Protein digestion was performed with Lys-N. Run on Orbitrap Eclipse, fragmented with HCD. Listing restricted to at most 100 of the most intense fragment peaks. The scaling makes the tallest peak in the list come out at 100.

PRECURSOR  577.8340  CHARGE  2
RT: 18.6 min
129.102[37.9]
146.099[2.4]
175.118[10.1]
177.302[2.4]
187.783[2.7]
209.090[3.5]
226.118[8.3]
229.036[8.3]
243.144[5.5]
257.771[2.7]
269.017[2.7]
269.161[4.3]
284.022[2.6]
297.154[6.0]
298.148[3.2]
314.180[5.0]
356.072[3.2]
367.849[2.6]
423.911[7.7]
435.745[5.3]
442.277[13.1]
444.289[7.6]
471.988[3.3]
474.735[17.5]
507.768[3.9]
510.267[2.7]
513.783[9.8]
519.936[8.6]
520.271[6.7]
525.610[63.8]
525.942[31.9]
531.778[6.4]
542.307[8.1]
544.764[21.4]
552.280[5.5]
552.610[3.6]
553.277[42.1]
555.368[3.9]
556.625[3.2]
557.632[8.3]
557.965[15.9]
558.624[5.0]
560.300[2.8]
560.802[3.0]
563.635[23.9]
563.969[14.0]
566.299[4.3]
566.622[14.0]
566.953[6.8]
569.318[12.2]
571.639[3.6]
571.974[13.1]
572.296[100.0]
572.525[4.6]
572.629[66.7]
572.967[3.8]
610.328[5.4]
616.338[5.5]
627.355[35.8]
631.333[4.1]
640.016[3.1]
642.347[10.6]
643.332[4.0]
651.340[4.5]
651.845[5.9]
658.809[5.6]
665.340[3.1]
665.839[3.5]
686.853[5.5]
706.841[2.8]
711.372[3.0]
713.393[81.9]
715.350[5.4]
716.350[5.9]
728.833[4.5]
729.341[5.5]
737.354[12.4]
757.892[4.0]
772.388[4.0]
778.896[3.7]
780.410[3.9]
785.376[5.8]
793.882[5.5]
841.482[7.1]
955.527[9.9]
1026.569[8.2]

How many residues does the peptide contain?
It has 11 residues.

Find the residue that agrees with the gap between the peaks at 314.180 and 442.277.
Gap of 128.097 observed, consistent with residue mass 128.095 for lysine (K).

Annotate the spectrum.
444.289 is y4+, 616.338 is y6+ +GD, 713.393 is y7+ +P, 841.482 is y8+ +K, 955.527 is y9+ +N, 1026.569 is y10+ +A, 513.783 is y10++, 314.180 is b3+ +KAN, 442.277 is b4+ +K, 711.372 is b7+ +PGD, 297.154 is b3-NH3+, 569.318 is precursor-NH3++

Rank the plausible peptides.
KANKPGDVVRA (confidence 99%)